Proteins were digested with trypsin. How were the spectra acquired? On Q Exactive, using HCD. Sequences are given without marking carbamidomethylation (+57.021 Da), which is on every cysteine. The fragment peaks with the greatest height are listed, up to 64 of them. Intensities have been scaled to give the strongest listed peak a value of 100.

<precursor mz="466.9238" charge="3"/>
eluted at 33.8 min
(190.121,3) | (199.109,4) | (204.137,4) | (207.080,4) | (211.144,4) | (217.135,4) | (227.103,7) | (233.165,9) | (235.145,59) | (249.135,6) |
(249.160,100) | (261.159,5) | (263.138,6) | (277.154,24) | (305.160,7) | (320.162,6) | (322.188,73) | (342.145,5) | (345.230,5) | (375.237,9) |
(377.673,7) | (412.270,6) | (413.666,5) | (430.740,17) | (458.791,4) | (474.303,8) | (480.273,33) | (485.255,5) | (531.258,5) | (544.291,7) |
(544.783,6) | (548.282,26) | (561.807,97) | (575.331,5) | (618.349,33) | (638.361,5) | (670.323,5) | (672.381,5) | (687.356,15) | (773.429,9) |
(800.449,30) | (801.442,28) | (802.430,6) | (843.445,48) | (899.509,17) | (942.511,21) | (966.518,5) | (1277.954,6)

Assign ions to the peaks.
y2+ +FR (322.188), y4+ +PE (548.282), y7++ +GVR (430.740), y8++ +V (480.273), y9++ +Y (561.807), y10++ +L (618.349), b2+ +YL (277.154), y2-NH3+ (305.160), y4-NH3+ (531.258), y5-NH3+ (687.356), y7-NH3+ (843.445), y8-NH3+ (942.511), a2+ (249.160), int. PE-CO (199.109), int. PE (227.103), int. YV-CO (235.145), int. YV (263.138), int. YVG (320.162)

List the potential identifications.
YLYVGVRPEFR, probability 99%

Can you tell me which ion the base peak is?
The peak at m/z 249.160 is assigned to a2+, which represents the first 2 residues (YL), charge 1+, minus CO.

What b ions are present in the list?
b2.

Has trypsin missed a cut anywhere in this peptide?
Missed sites: 0.